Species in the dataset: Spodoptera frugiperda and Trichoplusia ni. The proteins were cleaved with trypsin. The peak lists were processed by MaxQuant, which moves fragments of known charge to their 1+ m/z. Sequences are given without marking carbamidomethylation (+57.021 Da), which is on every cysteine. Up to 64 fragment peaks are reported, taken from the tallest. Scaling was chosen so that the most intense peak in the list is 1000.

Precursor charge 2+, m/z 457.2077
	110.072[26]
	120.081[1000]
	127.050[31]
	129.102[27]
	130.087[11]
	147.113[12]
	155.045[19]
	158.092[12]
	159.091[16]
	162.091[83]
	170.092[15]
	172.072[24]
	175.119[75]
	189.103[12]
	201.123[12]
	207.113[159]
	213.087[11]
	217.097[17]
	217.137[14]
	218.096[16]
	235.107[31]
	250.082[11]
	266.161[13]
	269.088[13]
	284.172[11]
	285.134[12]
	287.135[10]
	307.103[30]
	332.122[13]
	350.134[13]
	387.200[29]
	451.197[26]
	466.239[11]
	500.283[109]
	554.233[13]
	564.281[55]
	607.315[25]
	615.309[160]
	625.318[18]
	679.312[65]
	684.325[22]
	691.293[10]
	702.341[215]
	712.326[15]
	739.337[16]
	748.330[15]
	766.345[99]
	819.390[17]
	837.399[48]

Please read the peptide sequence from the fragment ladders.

The 2+ precursor ion, m/z 457.2077, has neutral mass 912.401 Da.

Take water plus a proton (19.018) as the start and read the y series from the C-terminus:
y1 175.119: +156.101 = R
y3 451.197: +276.078 = a gap (could be E + M(+15.99), in either order)
y4 564.281: +113.084 = L/I
y5 679.312: +115.031 = D
y6 766.345: +87.033 = S
Delta (MH+ - last y): 147.06 = F

The b ladder begins at 1.007 (a proton) and is read from the N-terminus:
b2 235.107: +234.100 = a gap (could be A + Y, or F + S, or H + P, in either order)
b3 350.134: +115.027 = D

These singly charged ions give only part of the sequence: FSDL<276.078>R. Mass does not tell L from I, so L stands for either.

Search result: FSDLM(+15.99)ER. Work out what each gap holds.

The gap of 276.078 is M(+15.99)E, calculated 276.078.
The whole peptide comes to 912.401 Da, against 912.401 measured.

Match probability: 0.99
Peaks accounted for: {"y1 +R": 175.119, "y3 +M(+15.99)E": 451.197, "y4 +L": 564.281, "y5 +D": 679.312, "y6 +S": 766.345, "b2 +FS": 235.107, "b3 +D": 350.134, "y1-NH3": 158.092, "y2-NH3": 287.135, "y3-CH4SO": 387.200, "y4-CH4SO": 500.283, "y5-CH4SO": 615.309, "y6-CH4SO": 702.341, "y6-H2O": 748.330, "b2-H2O": 217.097, "b3-H2O": 332.122, "a2": 207.113, "imm(F)": 120.081}